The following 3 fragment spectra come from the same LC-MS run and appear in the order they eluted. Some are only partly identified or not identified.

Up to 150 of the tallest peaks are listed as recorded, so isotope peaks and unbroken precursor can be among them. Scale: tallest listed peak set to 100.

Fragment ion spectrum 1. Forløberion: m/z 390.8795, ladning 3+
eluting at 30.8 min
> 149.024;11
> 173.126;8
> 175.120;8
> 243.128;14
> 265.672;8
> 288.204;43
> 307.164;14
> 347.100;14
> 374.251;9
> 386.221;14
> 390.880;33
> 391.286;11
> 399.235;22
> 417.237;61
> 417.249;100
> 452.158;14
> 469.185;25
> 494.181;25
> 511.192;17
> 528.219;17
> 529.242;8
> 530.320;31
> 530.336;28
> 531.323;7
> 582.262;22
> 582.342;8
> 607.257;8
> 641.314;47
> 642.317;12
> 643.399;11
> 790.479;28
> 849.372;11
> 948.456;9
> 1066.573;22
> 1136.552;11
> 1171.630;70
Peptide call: NEHFLLELR
Posterior probability: 0.98
Calculated monoisotopic mass: 1169.6193 Da
Intensity explained: 41%
Cleavages seen: 6 of 8
Protein's organism: Schistosoma haematobium
Assignments: y(1) = 175.120, y(4)^2+ = 265.672, y(2) = 288.204, y(3)-H2O = 399.235, y(3) = 417.249, b(4)-NH3 = 511.192, b(4) = 528.219, y(4) = 530.336, b(5) = 641.314, b(5) iso1 = 642.317, y(6) = 790.479

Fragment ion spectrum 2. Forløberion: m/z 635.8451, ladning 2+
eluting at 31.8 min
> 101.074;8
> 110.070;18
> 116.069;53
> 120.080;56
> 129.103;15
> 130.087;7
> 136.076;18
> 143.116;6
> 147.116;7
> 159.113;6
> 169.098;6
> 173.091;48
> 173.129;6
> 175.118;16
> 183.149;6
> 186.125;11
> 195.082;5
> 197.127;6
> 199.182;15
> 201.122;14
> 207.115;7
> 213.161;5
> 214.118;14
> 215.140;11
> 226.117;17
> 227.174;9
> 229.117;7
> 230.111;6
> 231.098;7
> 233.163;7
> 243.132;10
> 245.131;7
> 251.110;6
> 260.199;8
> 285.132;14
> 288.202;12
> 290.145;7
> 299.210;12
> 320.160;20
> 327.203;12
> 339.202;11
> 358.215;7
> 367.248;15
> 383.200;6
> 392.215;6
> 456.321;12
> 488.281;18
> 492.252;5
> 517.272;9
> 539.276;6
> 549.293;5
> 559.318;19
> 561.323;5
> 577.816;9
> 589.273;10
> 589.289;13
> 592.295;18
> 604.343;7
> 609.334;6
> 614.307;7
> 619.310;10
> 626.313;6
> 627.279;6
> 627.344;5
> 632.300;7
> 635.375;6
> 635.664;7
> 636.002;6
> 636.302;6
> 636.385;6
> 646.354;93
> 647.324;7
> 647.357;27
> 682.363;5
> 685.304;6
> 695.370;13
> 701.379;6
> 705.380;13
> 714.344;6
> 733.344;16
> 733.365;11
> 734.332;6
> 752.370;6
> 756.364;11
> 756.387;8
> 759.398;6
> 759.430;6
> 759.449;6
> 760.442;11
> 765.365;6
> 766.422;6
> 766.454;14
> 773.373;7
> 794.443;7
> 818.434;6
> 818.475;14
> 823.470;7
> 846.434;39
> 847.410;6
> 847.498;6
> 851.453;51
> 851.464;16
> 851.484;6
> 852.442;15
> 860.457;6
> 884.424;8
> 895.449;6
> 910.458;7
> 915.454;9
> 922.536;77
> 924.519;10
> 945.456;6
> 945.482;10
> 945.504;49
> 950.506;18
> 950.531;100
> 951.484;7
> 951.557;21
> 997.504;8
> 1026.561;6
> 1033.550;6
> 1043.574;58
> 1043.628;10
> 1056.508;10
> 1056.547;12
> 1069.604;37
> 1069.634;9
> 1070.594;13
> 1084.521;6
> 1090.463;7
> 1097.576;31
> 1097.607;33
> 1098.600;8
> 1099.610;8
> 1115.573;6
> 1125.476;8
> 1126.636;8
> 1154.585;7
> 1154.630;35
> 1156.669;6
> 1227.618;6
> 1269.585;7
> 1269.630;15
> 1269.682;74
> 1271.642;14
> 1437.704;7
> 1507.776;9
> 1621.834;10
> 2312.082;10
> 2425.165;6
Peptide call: unidentified

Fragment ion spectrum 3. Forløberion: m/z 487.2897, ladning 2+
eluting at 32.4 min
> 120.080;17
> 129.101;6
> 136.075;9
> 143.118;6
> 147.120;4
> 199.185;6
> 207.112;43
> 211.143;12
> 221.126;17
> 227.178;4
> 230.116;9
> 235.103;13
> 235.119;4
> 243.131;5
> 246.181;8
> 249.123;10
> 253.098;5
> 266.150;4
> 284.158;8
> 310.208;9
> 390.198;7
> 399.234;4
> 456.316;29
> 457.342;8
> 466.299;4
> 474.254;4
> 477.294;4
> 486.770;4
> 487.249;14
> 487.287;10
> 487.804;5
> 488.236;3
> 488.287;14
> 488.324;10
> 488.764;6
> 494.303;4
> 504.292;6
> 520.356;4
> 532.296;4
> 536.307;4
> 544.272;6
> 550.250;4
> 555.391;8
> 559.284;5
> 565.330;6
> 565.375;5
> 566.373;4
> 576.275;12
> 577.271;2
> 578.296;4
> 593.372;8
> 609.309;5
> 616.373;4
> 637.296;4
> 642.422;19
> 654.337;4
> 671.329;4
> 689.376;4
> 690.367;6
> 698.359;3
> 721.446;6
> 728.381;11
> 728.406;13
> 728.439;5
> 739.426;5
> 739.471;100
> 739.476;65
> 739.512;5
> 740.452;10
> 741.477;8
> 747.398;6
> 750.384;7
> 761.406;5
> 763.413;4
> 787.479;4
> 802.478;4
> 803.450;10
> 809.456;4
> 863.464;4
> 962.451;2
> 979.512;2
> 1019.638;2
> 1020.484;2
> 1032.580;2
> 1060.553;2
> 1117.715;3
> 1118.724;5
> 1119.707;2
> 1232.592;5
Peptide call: SFPSVPLVK
Posterior probability: 0.75
Assignments: imm(F) = 120.080, y(1)-H2O = 129.101, a(2) = 207.112, y(2) = 246.181, y(4) = 456.316, y(5) = 555.391, int PSVPLV = 593.372, y(6) = 642.422, y(7)-H2O = 721.446, b(7) = 728.406, y(7) = 739.471, b(8)-H2O = 809.456

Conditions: The sample was obtained from Schistosoma haematobium. First in-depth proteomic characterisation of Schistosoma haematobium extracts that interact with the host: adult excretory/secretory products, adult tegument, egg excretory/secretory products and soluble egg antigens. Adult ES, tegument and egg ES were fractionated by OFFGEL electrophoresis into 24 fractions per replicate, while soluble egg antigen samples were digested in solution; numbers of replicates differ between extracts. Conditions of this sample: strain: Egyptian strain. Protease: trypsin. Mass spectrometer used: TripleTOF 5600.